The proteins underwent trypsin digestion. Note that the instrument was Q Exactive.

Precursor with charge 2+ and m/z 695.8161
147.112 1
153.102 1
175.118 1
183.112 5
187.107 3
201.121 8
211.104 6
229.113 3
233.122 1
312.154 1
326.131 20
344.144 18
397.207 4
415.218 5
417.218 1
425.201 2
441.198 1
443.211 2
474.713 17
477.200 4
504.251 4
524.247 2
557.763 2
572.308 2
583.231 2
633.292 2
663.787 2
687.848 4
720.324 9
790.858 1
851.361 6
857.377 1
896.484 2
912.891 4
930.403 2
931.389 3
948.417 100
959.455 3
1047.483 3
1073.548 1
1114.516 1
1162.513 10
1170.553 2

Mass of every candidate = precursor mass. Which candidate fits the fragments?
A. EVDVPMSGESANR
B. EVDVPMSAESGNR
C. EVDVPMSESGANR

C = EVDVPMSESGANR. The matched b and y ions number 11 for A, 11 for B and 13 for C.

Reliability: 0.99
Peak labels:
175.118 → y1
201.121 → a2
211.104 → b2-H2O
312.154 → DVP internal
326.131 → b3-H2O
344.144 → b3
415.218 → a4
417.218 → y4
425.201 → b4-H2O
443.211 → b4
474.713 → y9²⁺
504.251 → y5
524.247 → y10²⁺
633.292 → y6
720.324 → y7
851.361 → y8
930.403 → y9-H2O
931.389 → y9-NH3
948.417 → y9
1047.483 → y10
1162.513 → y11